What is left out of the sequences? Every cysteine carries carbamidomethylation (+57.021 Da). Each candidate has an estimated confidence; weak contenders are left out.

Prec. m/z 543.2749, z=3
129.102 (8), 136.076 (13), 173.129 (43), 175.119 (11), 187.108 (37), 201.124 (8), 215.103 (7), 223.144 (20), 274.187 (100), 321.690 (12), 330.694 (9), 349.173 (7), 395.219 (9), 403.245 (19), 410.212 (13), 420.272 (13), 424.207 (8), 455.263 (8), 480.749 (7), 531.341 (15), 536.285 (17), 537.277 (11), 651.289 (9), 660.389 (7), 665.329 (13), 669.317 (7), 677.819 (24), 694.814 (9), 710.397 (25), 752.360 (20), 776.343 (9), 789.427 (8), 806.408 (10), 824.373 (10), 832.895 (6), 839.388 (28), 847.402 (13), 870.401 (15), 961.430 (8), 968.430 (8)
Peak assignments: y1 +R at 175.119 | y2 +V at 274.187 | y4 +FD at 536.285 | y5 +E at 665.329 | y6 +S at 752.360 | y7 +S at 839.388 | y8 +E at 968.430 | b3 +RVF at 403.245 | b4 +K at 531.341 | b5 +E at 660.389 | b5++ at 330.694 | b6 +E at 789.427 | b6++ at 395.219 | b11++ at 677.819 | b5-H2O++ at 321.690 | b11-NH3++ at 669.317 | p-H2O+++ at 537.277 | int(DV-CO) at 187.108 | int(DV) at 215.103
Best match: RVFKEESSEFDVR
Conf.: 99%
Modifications: none | Calculated monoisotopic mass: 1626.8002 Da | Share of listed intensity explained: 58% | Protein's organism: Homo sapiens | Order not shown by the fragments: R1-F3, F10-D11

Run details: Sample species: Homo sapiens. The sample: strain: U2OS; extract: His10-SUMO-2 conjugate purification (denaturing). Protease: trypsin. Method used for fragmentation: HCD.